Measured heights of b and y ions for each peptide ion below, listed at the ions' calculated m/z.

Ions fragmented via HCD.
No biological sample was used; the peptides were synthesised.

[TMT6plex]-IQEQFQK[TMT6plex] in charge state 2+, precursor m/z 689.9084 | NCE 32
343.254 100 b1
376.276 85 y1
471.313 54 b2
504.334 38 y2
600.355 62 b3
651.403 46 y3
728.414 46 b4
779.461 54 y4
875.482 31 b5
908.504 46 y5
1003.541 38 b6
1036.562 100 y6

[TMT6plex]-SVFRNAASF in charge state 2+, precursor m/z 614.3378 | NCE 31
166.086 48 y1
253.118 65 y2
317.202 17 b1
360.224 30 b4 2+
416.271 29 b2
417.245 38 b5 2+
452.764 14 b6 2+
488.282 47 b7 2+
531.798 100 b8 2+
563.339 32 b3
812.405 33 y7
911.473 36 y8
975.557 17 b7

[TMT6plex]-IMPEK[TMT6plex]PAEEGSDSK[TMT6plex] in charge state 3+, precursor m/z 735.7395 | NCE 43
343.254 100 b1
376.276 17 y1
463.308 69 y2
474.295 52 b2
529.328 12 b5 2+
571.348 2 b3
577.854 2 b6 2+
578.335 8 y3
613.373 3 b7 2+
665.367 6 y4
677.894 4 b8 2+
700.390 11 b4
722.388 16 y5
742.415 3 b9 2+
753.414 6 y10 2+
770.926 1 b10 2+
851.431 10 y6
866.462 10 y12 2+
871.955 4 b12 2+
931.982 3 y13 2+
980.473 6 y7
1051.510 4 y8
1057.648 2 b5
1148.563 24 y9

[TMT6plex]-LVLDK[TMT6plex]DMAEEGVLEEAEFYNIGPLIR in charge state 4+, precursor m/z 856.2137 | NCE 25
175.119 13 y1
498.340 66 y4
555.361 99 y5
571.863 6 b6 2+
637.383 8 b7 2+
668.445 18 y6
672.902 8 b8 2+
711.375 11 y12 2+
737.423 14 b9 2+
782.488 34 y7
801.944 14 b10 2+
830.455 34 b11 2+
879.989 100 b12 2+
936.531 55 b13 2+
945.552 40 y8
1001.053 39 b14 2+
1065.574 33 b15 2+
1092.620 31 y9
1101.092 28 b16 2+
1165.614 61 b17 2+
1221.663 14 y10
1239.148 23 b18 2+
1292.700 7 y11
1377.701 10 b20 2+

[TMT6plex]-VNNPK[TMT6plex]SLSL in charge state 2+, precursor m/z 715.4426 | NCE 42
132.102 2 y1
219.134 7 y2
329.239 93 b1
443.282 81 b2
506.321 40 b5 2+
549.837 59 b6 2+
557.324 100 b3
606.379 25 b7 2+
649.895 17 b8 2+
654.377 12 b4
776.508 10 y5
873.561 73 y6
987.604 12 y7
1011.635 3 b5
1101.646 21 y8

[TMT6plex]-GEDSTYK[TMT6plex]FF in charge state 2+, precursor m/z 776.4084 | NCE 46
166.086 3 y1
287.192 15 b1
416.234 27 b2
531.261 100 b3
618.293 33 b4
670.413 11 y3
719.341 37 b5
833.476 7 y4
882.404 15 b6
934.524 4 y5
1021.556 3 y6